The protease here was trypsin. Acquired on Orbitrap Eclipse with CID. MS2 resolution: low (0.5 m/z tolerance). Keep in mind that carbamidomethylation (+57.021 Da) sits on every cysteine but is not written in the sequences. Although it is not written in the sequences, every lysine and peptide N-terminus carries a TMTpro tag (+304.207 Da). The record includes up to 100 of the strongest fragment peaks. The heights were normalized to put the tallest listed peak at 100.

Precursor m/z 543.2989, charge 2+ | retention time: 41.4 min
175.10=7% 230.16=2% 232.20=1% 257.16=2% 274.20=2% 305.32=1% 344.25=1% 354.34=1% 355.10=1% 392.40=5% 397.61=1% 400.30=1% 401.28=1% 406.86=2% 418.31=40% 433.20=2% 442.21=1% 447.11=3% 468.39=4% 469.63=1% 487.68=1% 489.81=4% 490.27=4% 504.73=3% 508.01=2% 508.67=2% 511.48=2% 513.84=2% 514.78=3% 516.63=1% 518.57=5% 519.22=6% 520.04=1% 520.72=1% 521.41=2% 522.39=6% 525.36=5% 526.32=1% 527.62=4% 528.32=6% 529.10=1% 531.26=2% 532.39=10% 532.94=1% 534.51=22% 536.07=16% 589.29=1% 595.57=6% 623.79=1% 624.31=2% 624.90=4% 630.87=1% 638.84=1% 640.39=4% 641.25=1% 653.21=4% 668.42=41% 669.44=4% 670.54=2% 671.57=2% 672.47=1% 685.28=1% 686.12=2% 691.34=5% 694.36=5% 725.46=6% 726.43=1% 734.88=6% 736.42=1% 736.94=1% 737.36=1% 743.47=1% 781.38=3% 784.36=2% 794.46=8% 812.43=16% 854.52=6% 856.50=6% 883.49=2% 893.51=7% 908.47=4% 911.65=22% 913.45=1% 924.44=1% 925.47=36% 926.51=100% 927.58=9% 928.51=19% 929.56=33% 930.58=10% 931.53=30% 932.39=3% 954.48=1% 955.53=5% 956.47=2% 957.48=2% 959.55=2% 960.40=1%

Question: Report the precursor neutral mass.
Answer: With 1.00728 as the proton mass, (m/z − 1.00728) × 2 = 1084.583 Da.

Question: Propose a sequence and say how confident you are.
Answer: SFEGSVR
ID confidence: probable, 95%
Alternatives: none

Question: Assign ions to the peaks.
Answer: 175.10 (y1), 392.40 (b1), 418.31 (y4), 521.41 (b2-H2O), 534.51 (parent-H2O++), 640.39 (a3), 668.42 (b3), 669.44 (b3 isotope), 694.36 (y6), 725.46 (b4), 726.43 (b4 isotope), 794.46 (b5-H2O), 812.43 (b5), 893.51 (b6-H2O), 911.65 (b6)

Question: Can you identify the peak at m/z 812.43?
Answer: The peak at m/z 812.43 is the ion b5, which here means the first 5 residues (SFEGS), charge 1+.

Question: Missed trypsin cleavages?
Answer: No, none.